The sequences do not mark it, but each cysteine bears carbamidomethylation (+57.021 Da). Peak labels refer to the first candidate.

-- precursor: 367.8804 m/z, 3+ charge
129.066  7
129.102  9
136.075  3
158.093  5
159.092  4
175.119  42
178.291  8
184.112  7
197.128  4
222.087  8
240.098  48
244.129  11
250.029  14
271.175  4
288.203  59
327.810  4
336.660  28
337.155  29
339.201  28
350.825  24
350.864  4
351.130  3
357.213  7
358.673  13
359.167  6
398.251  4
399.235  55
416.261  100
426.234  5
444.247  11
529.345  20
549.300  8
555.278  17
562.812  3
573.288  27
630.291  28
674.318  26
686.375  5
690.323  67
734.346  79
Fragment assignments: none made
Sequences that fit: unknown
Observed mass: 1100.619 Da

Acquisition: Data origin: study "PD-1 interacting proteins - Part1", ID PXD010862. This sample is of Mus musculus origin. Sample conditions: material: CD4+ effector T cells; extract: Strep-Tactin affinity purification of PD-1 complexes. Protein cleavage by trypsin. Measurements were performed with Orbitrap Fusion Lumos as the instrument. Processing: isotope clusters collapsed and converted to charge 1; other peaks left as measured.